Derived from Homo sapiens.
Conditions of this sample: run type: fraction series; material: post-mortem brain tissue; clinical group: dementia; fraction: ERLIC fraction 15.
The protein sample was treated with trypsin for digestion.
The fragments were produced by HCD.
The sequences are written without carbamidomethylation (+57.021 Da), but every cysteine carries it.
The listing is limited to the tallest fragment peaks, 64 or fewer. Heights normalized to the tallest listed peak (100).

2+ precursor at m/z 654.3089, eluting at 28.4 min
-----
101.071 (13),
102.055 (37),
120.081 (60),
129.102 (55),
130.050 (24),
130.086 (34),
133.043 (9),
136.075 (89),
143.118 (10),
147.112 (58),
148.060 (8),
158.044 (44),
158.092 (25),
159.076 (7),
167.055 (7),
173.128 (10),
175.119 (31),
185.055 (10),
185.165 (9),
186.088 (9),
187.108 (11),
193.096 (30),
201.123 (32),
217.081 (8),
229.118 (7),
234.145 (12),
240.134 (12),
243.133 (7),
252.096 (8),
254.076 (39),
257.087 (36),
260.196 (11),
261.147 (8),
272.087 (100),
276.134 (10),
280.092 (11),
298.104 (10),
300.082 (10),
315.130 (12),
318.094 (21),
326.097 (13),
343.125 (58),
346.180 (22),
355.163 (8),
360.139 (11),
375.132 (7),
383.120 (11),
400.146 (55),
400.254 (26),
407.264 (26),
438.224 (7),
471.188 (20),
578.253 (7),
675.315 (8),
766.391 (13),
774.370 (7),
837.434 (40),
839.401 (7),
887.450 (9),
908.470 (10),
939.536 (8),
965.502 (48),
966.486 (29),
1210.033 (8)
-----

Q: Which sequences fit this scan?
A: (ac)-DNAGAATEEFIK 0.99

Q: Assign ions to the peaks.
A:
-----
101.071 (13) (none),
102.055 (37) (imm. E),
120.081 (60) (imm. F),
129.102 (55) (y1-H2O+),
130.050 (24) (a1+),
130.086 (34) (y1-NH3+),
133.043 (9) (none),
136.075 (89) (none),
143.118 (10) (none),
147.112 (58) (y1+),
148.060 (8) (none),
158.044 (44) (b1+),
158.092 (25) (int NA-CO),
159.076 (7) (none),
167.055 (7) (none),
173.128 (10) (none),
175.119 (31) (none),
185.055 (10) (none),
185.165 (9) (none),
186.088 (9) (int NA),
187.108 (11) (none),
193.096 (30) (none),
201.123 (32) (none),
217.081 (8) (none),
229.118 (7) (none),
234.145 (12) (none),
240.134 (12) (none),
243.133 (7) (none),
252.096 (8) (none),
254.076 (39) (b2-H2O+),
257.087 (36) (none),
260.196 (11) (y2+),
261.147 (8) (none),
272.087 (100) (b2+),
276.134 (10) (none),
280.092 (11) (none),
298.104 (10) (none),
300.082 (10) (none),
315.130 (12) (a3+),
318.094 (21) (none),
326.097 (13) (b3-NH3+),
343.125 (58) (b3+),
346.180 (22) (none),
355.163 (8) (none),
360.139 (11) (int TEE),
375.132 (7) (none),
383.120 (11) (b4-NH3+),
400.146 (55) (b4+),
400.254 (26) (none),
407.264 (26) (y3+),
438.224 (7) (none),
471.188 (20) (b5+),
578.253 (7) (none),
675.315 (8) (none),
766.391 (13) (y6+),
774.370 (7) (none),
837.434 (40) (y7+),
839.401 (7) (none),
887.450 (9) (none),
908.470 (10) (y8+),
939.536 (8) (none),
965.502 (48) (none),
966.486 (29) (none),
1210.033 (8) (none)
-----

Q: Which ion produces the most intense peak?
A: The signal at m/z 272.087 corresponds to b2+, namely the first 2 residues (DN), charge 1+.

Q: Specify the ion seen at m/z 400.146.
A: mz=400.146; ion=b4+; description=the first 4 residues (DNAG), charge 1+

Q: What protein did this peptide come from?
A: Fructose-bisphosphate aldolase C (ALDOC, P09972), residues 319 to 330.